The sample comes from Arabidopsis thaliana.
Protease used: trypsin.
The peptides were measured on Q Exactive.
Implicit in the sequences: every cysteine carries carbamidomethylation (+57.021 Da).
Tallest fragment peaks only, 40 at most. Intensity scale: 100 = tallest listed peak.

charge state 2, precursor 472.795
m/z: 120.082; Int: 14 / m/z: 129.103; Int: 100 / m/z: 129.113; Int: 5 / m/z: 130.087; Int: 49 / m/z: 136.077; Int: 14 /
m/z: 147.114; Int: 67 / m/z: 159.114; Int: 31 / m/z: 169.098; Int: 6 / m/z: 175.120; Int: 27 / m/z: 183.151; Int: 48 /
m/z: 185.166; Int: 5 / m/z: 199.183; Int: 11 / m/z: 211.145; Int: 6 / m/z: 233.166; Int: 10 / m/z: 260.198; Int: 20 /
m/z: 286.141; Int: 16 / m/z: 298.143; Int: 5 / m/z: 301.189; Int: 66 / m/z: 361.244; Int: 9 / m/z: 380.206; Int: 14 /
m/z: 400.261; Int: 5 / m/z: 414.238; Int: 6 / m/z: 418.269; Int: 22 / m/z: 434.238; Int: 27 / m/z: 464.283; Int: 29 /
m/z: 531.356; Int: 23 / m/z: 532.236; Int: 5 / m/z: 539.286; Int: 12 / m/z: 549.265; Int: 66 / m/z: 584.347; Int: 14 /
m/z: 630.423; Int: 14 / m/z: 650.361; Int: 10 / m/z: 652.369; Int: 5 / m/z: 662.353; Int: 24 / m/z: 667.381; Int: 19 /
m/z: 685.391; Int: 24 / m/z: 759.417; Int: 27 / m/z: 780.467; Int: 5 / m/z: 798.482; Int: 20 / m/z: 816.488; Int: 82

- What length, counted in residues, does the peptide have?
  Peptide length = 9 residues.

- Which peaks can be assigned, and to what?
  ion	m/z
y1	147.114
y2	260.198
y3	361.244
y4	418.269
y5	531.356
y6	630.423
y8	816.488
b4	414.238
b6	584.347
b7	685.391
b8	798.482
y1-H2O	129.103
y1-NH3	130.087
y4-H2O	400.261
b2-NH3	169.098
b3-NH3	298.143
b7-H2O	667.381
b8-H2O	780.467
precursor-NH3++	464.283
int(GEV)	286.141

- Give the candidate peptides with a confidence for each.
  KGEVLGTIK, probability 99%

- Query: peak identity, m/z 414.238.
  The ion b4 accounts for m/z 414.238: the first 4 residues (KGEV), charge 1+.

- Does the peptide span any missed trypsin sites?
  Total missed: 1 (after K1).